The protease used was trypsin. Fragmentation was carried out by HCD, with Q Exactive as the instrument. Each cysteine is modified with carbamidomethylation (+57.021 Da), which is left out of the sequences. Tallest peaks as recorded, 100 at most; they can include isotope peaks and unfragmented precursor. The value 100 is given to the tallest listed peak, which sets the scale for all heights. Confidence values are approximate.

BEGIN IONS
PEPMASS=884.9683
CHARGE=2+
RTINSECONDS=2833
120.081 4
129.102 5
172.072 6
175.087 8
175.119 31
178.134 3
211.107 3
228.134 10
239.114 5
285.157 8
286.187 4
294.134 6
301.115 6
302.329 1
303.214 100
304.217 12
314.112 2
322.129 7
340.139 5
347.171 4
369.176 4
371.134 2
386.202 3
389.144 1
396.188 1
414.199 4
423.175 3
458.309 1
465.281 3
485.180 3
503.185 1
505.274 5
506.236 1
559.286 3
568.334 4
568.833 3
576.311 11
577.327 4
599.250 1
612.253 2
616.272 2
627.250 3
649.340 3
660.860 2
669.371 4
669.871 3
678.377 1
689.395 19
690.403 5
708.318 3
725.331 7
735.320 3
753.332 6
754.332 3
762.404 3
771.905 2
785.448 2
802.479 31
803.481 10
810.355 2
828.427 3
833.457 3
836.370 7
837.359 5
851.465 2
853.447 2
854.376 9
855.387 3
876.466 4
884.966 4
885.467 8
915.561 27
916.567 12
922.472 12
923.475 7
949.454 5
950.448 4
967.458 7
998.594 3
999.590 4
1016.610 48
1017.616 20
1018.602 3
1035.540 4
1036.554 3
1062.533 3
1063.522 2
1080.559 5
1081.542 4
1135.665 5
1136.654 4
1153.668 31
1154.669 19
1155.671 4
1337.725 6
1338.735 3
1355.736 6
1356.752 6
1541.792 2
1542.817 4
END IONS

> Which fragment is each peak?
ion	m/z
y1	175.119
y2	303.214
y4	505.274
y5	576.311
y6	689.395
y7	802.479
y8	915.561
y9	1016.610
y10	1153.668
y11	1355.736
y11^2	678.377
y13	1541.792
y14^2	828.427
b2	228.134
b3	285.157
b4	414.199
b5	616.272
b6	753.332
b7	854.376
b8	967.458
y2-NH3	286.187
y5-NH3	559.286
y7-NH3	785.448
y9-H2O	998.594
y9-NH3	999.590
y10-H2O	1135.665
y10-NH3	1136.654
y10-H2O^2	568.334
y11-H2O	1337.725
y11-H2O^2	669.371
y13-H2O^2	762.404
b2-NH3	211.107
b4-H2O	396.188
b5-NH3	599.250
b6-H2O	735.320
b7-H2O	836.370
b7-NH3	837.359
b8-H2O	949.454
b9-H2O	1062.533
b9-NH3	1063.522
a4	386.202
a6	725.331
precursor-NH3^2	876.466
precursor^2	884.966
internal NG	172.072
internal HT	239.114
internal NGE	301.115
internal W[Oxidation]H	340.139
internal GEW[Oxidation]-H2O	371.134
internal GEW[Oxidation]	389.144
internal HTII	465.281
internal NGEW[Oxidation]	503.185
y2 13C	304.217
y10-H2O^2 13C	568.833
y11-H2O^2 13C	669.871
y6 13C	690.403
b6 13C	754.332
y7 13C	803.481
b7 13C	855.387
precursor^2 13C	885.467
y8 13C	916.567
y9 13C	1017.616
y10 13C	1154.669
y10 13C2	1155.671
y11-H2O 13C	1338.735

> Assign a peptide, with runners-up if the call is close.
INGEW[Oxidation]HTIILASDKR (prob. 90%)